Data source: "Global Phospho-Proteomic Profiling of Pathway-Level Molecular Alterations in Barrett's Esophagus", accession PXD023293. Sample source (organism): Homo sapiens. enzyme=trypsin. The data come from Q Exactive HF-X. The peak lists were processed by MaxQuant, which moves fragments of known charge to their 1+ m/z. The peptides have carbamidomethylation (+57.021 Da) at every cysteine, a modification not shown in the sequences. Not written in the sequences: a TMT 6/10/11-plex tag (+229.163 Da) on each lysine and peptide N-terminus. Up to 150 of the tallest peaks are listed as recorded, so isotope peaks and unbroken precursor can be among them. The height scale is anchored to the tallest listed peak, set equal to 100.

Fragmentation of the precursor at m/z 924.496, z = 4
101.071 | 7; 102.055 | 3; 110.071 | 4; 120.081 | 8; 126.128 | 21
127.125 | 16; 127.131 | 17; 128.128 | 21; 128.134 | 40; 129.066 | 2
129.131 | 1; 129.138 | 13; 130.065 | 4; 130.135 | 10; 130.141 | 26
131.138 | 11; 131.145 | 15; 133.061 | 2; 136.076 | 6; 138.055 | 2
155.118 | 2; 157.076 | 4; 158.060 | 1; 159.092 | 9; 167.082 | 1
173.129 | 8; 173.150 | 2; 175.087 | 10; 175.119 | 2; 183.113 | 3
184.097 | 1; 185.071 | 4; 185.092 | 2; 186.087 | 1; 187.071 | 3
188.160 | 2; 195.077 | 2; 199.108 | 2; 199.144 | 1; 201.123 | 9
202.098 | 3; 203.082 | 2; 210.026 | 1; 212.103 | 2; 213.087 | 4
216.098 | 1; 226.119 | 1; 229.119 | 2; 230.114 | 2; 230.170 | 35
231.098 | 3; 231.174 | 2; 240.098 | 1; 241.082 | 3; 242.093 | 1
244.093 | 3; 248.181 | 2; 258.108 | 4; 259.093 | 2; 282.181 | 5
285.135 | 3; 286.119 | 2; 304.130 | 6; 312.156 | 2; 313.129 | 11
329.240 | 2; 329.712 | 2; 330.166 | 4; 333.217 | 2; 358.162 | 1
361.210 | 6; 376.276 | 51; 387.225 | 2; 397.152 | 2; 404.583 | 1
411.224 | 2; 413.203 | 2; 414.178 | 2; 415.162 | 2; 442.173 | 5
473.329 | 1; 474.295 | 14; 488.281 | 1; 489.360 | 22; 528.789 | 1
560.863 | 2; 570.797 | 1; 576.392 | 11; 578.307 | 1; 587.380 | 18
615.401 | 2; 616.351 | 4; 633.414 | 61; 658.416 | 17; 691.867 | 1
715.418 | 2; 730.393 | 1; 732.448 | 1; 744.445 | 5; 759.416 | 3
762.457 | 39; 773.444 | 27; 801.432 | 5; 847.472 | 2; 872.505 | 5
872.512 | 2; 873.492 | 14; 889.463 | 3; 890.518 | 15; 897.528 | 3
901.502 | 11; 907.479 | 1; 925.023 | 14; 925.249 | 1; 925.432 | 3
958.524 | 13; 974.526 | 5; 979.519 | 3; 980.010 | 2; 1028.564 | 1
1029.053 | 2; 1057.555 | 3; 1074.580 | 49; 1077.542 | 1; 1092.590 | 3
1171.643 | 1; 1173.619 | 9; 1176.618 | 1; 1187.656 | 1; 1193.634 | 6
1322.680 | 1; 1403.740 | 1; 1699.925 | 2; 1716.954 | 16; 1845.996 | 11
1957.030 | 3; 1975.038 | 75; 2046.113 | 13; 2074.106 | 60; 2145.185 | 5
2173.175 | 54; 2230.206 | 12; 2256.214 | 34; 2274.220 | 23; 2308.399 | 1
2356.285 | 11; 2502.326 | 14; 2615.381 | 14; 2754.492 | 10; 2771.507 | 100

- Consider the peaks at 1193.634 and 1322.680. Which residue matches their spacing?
  The interval measures 129.046 and matches glutamate (E), residue mass 129.043.

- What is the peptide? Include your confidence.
  1. MLLADQGQSWKEEVVTVETW(+15.99)QEGSLK - good, 90%

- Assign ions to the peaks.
  1975.038 b13
633.414 y4
2074.106 b14
2173.175 b15
376.276 y1
128.134 reporter ion
762.457 y5
230.170 whole tag
2256.214 b16-H2O
773.444 b5
130.141 reporter ion
2274.220 b16
489.360 y2
128.128 reporter ion
126.128 reporter ion
587.380 b3
127.131 reporter ion
658.416 b4
1716.954 b11
127.125 reporter ion
131.145 reporter ion
890.518 y6
474.295 b2
873.492 y6-NH3
2502.326 b18
958.524 b7
129.138 reporter ion
2046.113 a14
1845.996 b12
901.502 b6
2356.285 b17-NH3
576.392 y3
131.138 reporter ion
130.135 reporter ion
201.123 int. VT
159.092 imm W
1173.619 b9
173.129 int. VT-CO
101.071 imm Q
361.210 b1
304.130 int. TW(+15.99)
1193.634 y8
2145.185 a15
744.445 y5-H2O
872.505 y6-H2O
213.087 int. ET-H2O
330.166 int. TVE
616.351 int. KEE
258.108 int. QE
1092.590 y7
1957.030 b13-H2O
187.071 int. AD
102.055 imm E
244.093 int. DQ
241.082 int. EE-H2O
183.113 int. VT-H2O
231.098 int. ET
715.418 int. KEEV
229.119 int. EV
312.156 int. TVE-H2O
259.093 int. EE
231.174 whole tag isotope
333.217 a1
286.119 int. TW(+15.99)-H2O
230.114 int. QE-CO
615.401 y4-H2O
1699.925 b11-NH3
1029.053 b14-NH3 2+
1322.680 y9
1176.618 y8-NH3
199.144 int. VV
129.131 reporter ion
186.087 int. QG
358.162 int. EEV
240.098 int. QE-H2O
216.098 int. QS
1403.740 y10-H2O

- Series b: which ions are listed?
  b1, b2, b3, b4, b5, b6, b7, b9, b11, b12, b13, b14, b15, b16 and b18.

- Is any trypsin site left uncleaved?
  1 missed, following K11.

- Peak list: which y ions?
  y1, y2, y3, y4, y5, y6, y7, y8 and y9.

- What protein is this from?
  Glutathione S-transferase P (GSTP1, P09211), residues 20 to 45.